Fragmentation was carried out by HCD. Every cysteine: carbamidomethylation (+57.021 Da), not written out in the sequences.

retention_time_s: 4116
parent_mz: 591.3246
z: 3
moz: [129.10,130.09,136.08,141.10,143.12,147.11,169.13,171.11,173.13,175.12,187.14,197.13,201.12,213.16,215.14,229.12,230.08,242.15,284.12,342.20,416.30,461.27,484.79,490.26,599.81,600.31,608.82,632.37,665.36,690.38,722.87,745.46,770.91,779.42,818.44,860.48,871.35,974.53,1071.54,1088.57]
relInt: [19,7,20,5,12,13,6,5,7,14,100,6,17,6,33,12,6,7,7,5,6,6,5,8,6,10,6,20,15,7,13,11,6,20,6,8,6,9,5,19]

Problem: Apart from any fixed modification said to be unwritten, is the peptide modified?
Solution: No, none.

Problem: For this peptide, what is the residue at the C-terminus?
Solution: Lysine, K.

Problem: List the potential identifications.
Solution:
1) TLLDLQNNDISELRK	0.99

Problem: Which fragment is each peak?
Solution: 129.10 (y1-H2O) | 130.09 (y1-NH3) | 147.11 (y1) | 173.13 (internal IS-CO) | 187.14 (a2) | 197.13 (b2-H2O) | 201.12 (internal IS) | 215.14 (b2) | 229.12 (internal LD) | 242.15 (internal LQ) | 342.20 (internal LLD) | 416.30 (y3) | 599.81 (y10-H2O 2+) | 600.31 (y10-NH3 2+) | 608.82 (y10 2+) | 632.37 (y5) | 665.36 (y11 2+) | 722.87 (y12 2+) | 745.46 (y6) | 770.91 (y13-NH3 2+) | 779.42 (y13 2+) | 860.48 (y7) | 974.53 (y8) | 1071.54 (y9-NH3) | 1088.57 (y9)

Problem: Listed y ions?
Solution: y1, y3, y5, y6, y7, y8, y9, y10, y11, y12 and y13.

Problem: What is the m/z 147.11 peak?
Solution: The peak at m/z 147.11 belongs to y1, i.e. the last residue (K), charge 1+.

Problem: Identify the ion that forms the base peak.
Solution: The peak at m/z 187.14 comes from a2, that is, the first 2 residues (TL), charge 1+, minus CO.

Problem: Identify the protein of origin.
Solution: Biglycan (BGN, P21810), residues 93 to 107.